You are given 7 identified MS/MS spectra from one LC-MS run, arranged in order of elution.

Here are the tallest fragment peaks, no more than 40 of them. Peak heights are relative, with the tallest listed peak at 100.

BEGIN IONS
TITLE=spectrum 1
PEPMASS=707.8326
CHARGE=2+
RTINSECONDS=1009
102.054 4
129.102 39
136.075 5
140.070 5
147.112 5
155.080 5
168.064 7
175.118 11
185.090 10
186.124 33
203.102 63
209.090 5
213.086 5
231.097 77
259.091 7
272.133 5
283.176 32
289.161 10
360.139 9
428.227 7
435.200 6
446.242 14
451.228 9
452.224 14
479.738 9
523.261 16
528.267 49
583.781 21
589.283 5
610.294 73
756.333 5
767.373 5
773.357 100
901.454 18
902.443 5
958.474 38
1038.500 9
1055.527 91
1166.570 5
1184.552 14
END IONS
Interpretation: TEEPGKYSAYGGR (confidence 0.99)
Peak identities: {"102.054": "immonium E", "136.075": "immonium Y", "155.080": "int(PG)", "175.118": "y1", "186.124": "int(GK)", "203.102": "a2", "213.086": "b2-18", "231.097": "b2", "259.091": "int(EE)", "272.133": "y3-17", "283.176": "int(PGK)", "289.161": "y3", "360.139": "b3", "435.200": "y4-17", "446.242": "int(PGKY)", "451.228": "y8^2", "452.224": "y4", "479.738": "y9^2", "523.261": "y5", "528.267": "y10^2", "583.781": "y11-18^2", "610.294": "y6", "756.333": "y7-17", "773.357": "y7", "901.454": "y8", "958.474": "y9", "1038.500": "y10-17", "1055.527": "y10", "1166.570": "y11-18"}

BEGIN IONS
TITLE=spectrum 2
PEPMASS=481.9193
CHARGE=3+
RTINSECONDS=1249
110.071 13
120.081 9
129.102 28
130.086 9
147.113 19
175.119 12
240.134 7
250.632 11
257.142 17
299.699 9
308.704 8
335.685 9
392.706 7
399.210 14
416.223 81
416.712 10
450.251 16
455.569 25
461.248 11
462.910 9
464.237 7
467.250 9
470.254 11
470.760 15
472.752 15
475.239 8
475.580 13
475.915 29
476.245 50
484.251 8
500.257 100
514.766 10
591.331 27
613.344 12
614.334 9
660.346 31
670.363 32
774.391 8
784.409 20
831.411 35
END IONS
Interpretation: RSTAPFNGITSHR (confidence 0.99)
Peak identities: {"110.071": "immonium H", "120.081": "immonium F", "175.119": "y1", "250.632": "y4^2", "257.142": "b5^2", "335.685": "y6^2", "392.706": "y7^2", "399.210": "y3", "416.223": "b4", "464.237": "b9-17^2", "472.752": "b9^2", "475.915": "parent-18^3", "476.245": "parent-17^3", "500.257": "y4", "514.766": "y9^2", "613.344": "y5", "660.346": "b6", "670.363": "y6", "774.391": "b7", "784.409": "y7", "831.411": "b8"}

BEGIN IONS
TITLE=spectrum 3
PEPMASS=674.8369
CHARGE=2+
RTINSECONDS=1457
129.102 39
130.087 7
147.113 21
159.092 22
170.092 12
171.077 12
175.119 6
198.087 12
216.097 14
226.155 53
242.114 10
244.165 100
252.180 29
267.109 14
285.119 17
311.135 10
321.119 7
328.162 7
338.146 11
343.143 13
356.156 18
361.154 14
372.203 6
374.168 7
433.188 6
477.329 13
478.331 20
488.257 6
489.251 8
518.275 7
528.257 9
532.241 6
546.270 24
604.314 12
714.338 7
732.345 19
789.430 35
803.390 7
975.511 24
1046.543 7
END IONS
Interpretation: GGTSAWGKC(+57.02)SLPK (confidence 0.99)
Peak identities: {"129.102": "y1-18", "130.087": "y1-17", "147.113": "y1", "159.092": "immonium W", "198.087": "b3-18", "216.097": "b3", "226.155": "y2-18", "244.165": "y2", "285.119": "b4-18", "343.143": "int(C(+57.02)SL-18)", "356.156": "b5-18", "361.154": "int(C(+57.02)SL)", "372.203": "int(WGK)", "374.168": "b5", "433.188": "int(GKC(+57.02)S)", "488.257": "y8^2", "489.251": "int(KC(+57.02)SL)", "604.314": "y5", "789.430": "y7", "975.511": "y8", "1046.543": "y9"}

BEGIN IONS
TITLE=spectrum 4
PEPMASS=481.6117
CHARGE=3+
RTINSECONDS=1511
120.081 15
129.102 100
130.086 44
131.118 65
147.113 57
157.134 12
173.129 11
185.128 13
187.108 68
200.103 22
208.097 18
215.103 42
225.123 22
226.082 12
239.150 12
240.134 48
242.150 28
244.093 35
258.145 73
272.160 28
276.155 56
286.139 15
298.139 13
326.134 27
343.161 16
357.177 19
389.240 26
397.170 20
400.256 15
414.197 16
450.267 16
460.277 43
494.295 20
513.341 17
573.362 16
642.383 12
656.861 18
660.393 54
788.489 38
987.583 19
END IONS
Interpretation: LQDVAQKSIAIEK (confidence 0.99)
Peak identities: {"129.102": "y1-18", "130.086": "y1-17", "147.113": "y1", "157.134": "int(IA-28)", "185.128": "int(IA)", "187.108": "int(DV-28)", "200.103": "int(AQ)", "215.103": "int(DV)", "225.123": "b2-17", "242.150": "b2", "244.093": "int(QD)", "258.145": "y2-18", "272.160": "int(SIA)", "276.155": "y2", "286.139": "int(DVA)", "343.161": "int(QDV)", "357.177": "b3", "389.240": "y3", "400.256": "int(KSIA)", "414.197": "int(QDVA)", "450.267": "y8-17^2", "460.277": "y4", "494.295": "y9^2", "573.362": "y5", "642.383": "y6-18", "656.861": "y12-17^2", "660.393": "y6", "788.489": "y7", "987.583": "y9"}

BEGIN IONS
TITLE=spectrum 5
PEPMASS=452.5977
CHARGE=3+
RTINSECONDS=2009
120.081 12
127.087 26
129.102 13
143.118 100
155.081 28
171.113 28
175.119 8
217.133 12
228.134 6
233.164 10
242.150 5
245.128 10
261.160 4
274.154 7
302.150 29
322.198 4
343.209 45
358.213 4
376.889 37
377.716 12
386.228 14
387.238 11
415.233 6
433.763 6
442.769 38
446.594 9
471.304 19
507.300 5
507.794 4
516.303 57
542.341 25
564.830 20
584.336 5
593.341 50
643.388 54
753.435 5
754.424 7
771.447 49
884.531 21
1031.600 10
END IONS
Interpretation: GLGPFLQTAKPAR (confidence 0.99)
Peak identities: {"120.081": "immonium F", "127.087": "int(GP-28)", "143.118": "a2", "155.081": "int(GP)", "171.113": "b2", "175.119": "y1", "217.133": "int(PF-28)", "228.134": "b3", "233.164": "int(FL-28)", "242.150": "int(LQ)", "245.128": "int(PF)", "261.160": "int(FL)", "302.150": "int(GPF)", "322.198": "y6^2", "343.209": "y3", "358.213": "int(PFL)", "376.889": "y10^3", "377.716": "y7-17^2", "386.228": "y7^2", "415.233": "int(LGPF)", "433.763": "y8-18^2", "442.769": "y8^2", "446.594": "parent-18^3", "471.304": "y4", "507.794": "y9-17^2", "516.303": "y9^2", "542.341": "y5", "564.830": "y10^2", "584.336": "y11-18^2", "593.341": "y11^2", "643.388": "y6", "753.435": "y7-18", "754.424": "y7-17", "771.447": "y7", "884.531": "y8", "1031.600": "y9"}

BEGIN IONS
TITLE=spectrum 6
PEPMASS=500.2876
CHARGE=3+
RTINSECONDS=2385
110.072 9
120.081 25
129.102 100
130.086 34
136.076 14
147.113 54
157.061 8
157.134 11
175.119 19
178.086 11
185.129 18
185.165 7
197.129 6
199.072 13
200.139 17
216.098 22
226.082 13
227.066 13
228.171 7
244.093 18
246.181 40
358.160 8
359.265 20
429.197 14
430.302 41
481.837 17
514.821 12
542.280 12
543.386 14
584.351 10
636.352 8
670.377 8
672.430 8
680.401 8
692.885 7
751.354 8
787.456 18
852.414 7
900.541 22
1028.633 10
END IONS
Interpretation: NENIKLDELALVK (confidence 0.99)
Peak identities: {"129.102": "y1-18", "130.086": "y1-17", "147.113": "y1", "157.134": "int(LA-28)", "185.129": "int(LA)", "216.098": "a2", "226.082": "b2-18", "227.066": "b2-17", "228.171": "y2-18", "244.093": "b2", "246.181": "y2", "358.160": "int(LDE)", "359.265": "y3", "429.197": "int(DELA)", "430.302": "y4", "514.821": "y9^2", "543.386": "y5", "672.430": "y6", "787.456": "y7", "900.541": "y8", "1028.633": "y9"}

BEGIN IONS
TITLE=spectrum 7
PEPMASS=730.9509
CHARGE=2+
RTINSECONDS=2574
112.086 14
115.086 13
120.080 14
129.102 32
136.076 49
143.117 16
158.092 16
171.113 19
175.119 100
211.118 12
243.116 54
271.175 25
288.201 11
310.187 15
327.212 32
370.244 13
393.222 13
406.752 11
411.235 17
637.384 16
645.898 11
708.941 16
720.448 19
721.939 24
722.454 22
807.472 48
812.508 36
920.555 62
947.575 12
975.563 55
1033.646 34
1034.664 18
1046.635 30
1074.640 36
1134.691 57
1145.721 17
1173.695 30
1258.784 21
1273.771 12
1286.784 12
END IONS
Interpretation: VARTILSAYVVLR (confidence 0.99)
Peak identities: {"112.086": "immonium R-17", "136.076": "immonium Y", "143.117": "a2", "158.092": "y1-17", "171.113": "b2", "175.119": "y1", "271.175": "y2-17", "288.201": "y2", "310.187": "b3-17", "327.212": "b3", "370.244": "y3-17", "406.752": "b8^2", "411.235": "b4-17", "637.384": "y11-17^2", "645.898": "y11^2", "720.448": "y6", "721.939": "parent-18^2", "807.472": "y7", "812.508": "b8", "920.555": "y8", "975.563": "b9", "1033.646": "y9", "1046.635": "a10", "1074.640": "b10", "1134.691": "y10", "1173.695": "b11", "1258.784": "a12", "1273.771": "y11-17", "1286.784": "b12"}

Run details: Sample details: run type: standard. The technique used to fragment the peptides was HCD. Origin: chemical peptide synthesis.